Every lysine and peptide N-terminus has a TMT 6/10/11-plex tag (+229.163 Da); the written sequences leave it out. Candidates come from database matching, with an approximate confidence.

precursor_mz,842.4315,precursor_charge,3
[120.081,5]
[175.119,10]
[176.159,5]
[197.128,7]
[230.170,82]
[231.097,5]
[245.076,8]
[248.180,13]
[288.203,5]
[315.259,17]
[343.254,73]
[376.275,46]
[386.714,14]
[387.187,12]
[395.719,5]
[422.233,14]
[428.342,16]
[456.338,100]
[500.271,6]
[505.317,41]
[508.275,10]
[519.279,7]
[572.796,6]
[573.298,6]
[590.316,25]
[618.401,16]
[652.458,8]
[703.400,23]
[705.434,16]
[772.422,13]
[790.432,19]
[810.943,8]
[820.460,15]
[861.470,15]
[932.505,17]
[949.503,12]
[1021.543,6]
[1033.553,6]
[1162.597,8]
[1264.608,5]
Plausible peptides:
1. MGTAISAATEVDEAEDSIEK, 0.99
Modified residues: only the fixed ones
Formula: C100[13C]8H179N23[15N]2O41S
Calculated mass: 2524.2620 Da
Explained intensity: 51%
Bond coverage: 15 of 19
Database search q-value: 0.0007
Observed mass: 2524.273 Da
Residues whose order the peaks leave open: M1-T3, D12-A14
Peak identities:
* 376.28 = y1
* 505.32 = y2
* 618.40 = y3
* 705.43 = y4
* 820.46 = y5
* 949.50 = y6
* 1264.61 = y9
* 519.28 = b3
* 590.32 = b4
* 703.40 = b5
* 790.43 = b6
* 861.47 = b7
* 932.51 = b8
* 1033.55 = b9
* 1162.60 = b10
* 772.42 = b6-H2O
* 230.17 = intact tag

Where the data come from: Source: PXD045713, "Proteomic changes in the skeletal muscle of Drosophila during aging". Sample: Drosophila melanogaster. The sample: run type: fraction series; strain: w1118; material: thorax (skeletal muscle), male; mixed conditions: age 1 week and 8 weeks; fraction: 7. Proteins were proteolysed with trypsin. Acquisition: HCD on Orbitrap Fusion.